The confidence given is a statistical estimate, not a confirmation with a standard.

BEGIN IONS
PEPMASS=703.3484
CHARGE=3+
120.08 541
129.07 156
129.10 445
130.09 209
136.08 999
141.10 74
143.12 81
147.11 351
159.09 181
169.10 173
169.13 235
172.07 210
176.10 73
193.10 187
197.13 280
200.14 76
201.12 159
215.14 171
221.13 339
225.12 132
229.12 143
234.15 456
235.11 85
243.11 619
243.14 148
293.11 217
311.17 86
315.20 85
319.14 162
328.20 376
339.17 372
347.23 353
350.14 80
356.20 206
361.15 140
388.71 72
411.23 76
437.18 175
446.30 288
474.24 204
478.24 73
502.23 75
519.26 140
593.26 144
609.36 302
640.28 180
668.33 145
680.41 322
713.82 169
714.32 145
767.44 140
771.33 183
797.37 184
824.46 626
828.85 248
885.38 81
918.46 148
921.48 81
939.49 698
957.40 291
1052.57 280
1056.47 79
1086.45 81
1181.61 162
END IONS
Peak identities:
147.11: y1+ +K
234.15: y2+ +S
347.23: y3+ +I
446.30: y4+ +V
609.36: y5+ +Y
680.41: y6+ +A
767.44: y7+ +S
824.46: y8+ +G
939.49: y9+ +D
1052.57: y10+ +L
1181.61: y11+ +E
129.07: b2+ +AG
243.11: b3+ +N
356.20: b4+ +I
519.26: b5+ +Y
1056.47: b10+
129.10: y1-H2O+
130.09: y1-NH3+
215.14: y4-NH3++
921.48: y9-H2O+
339.17: b4-NH3+
502.23: b5-NH3+
328.20: a4+
172.07: int(GN)
201.12: int(IS)
225.12: int(EL-H2O)
229.12: int(LD)
235.11: int(AY)
243.14: int(EL)
293.11: int(YE)
350.14: int(GYE)
136.08: Y immonium
Match: AGNIYSTGYELDGSAYVISK [firm, 99%]
Modifications: none | Elemental formula: C94H142N22O33 | Theoretical neutral mass: 2107.0110 Da | Bonds covered: 15 of 19 | Observed mass: 2107.023 Da

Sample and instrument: The sample material stems from Arabidopsis thaliana. Digestion was done with trypsin. Data acquired on Q Exactive.